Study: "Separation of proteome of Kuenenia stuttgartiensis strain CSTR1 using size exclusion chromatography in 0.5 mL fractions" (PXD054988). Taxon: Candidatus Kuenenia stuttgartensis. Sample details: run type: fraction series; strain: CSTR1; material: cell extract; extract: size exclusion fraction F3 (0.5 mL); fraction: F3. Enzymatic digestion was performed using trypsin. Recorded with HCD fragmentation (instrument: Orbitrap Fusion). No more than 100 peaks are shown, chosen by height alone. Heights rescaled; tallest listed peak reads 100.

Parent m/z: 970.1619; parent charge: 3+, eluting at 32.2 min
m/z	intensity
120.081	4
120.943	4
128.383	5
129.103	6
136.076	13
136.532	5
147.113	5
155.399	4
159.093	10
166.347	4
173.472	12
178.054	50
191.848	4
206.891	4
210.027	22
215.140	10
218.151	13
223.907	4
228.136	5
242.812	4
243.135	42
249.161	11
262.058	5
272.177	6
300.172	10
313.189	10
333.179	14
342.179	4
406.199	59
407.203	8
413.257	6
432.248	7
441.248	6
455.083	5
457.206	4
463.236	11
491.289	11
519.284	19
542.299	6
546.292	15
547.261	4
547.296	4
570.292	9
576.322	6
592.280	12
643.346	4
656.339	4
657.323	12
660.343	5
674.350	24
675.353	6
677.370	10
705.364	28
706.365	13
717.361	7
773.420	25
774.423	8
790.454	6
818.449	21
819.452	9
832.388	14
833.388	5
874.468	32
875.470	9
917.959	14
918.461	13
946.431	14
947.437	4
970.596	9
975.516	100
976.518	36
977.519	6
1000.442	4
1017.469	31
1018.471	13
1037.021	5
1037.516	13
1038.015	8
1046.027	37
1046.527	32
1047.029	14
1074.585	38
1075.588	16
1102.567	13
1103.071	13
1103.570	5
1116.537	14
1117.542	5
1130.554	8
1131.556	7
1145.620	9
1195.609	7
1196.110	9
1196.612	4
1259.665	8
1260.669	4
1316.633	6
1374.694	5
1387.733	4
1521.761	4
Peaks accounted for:
147.113	y1
218.151	y2
333.179	y3
432.248	y4
546.292	y5
674.350	y6
773.420	y7
874.468	y8
975.516	y9
1074.585	y10
1145.620	y11
1259.665	y12
1374.694	y13
1521.761	y14
1046.027	y19^2
1102.567	y20^2
1195.609	y21^2
243.135	b2
406.199	b3
519.284	b4
705.364	b5
818.449	b6
1387.733	b11
917.959	b15^2
129.103	y1-18
656.339	y6-18
657.323	y6-17
1037.021	y19-18^2
1037.516	y19-17^2
215.140	a2
491.289	a4
677.370	a5
790.454	a6
228.136	VQ internal
272.177	IW-28 internal
300.172	IW internal
313.189	PSK internal
342.179	VQN internal
413.257	IWL internal
441.248	PSKQ internal
457.206	QNVD internal
463.236	YIW internal
570.292	PSKQE internal
576.322	YIWL internal
592.280	EYIW internal
717.361	PSKQEF internal
120.081	imm F
136.076	imm Y
159.093	imm W
407.203	b3 isotope
547.296	y5 isotope
675.353	y6 isotope
706.365	b5 isotope
774.423	y7 isotope
819.452	b6 isotope
875.470	y8 isotope
918.461	b15^2 isotope
976.518	y9 isotope
977.519	y9 2nd isotope
1038.015	y19-17^2 isotope
1046.527	y19^2 isotope
1047.029	y19^2 2nd isotope
1075.588	y10 isotope
1103.071	y20^2 isotope
1103.570	y20^2 2nd isotope
1196.110	y21^2 isotope
1196.612	y21^2 2nd isotope
1260.669	y12 isotope
Assignment: LEYIWLPSKQEFDNAVTTVQNVDAK
Certainty: 99%
Intensity explained: 76% | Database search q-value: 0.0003 | From protein: Similar to ResB-like c-type cytochrome synthesis protein (resB, Q1PZJ2) | Location: 293-317 | Protein's organism: Kuenenia stuttgartiensis | Neutral mass: 2907.464 Da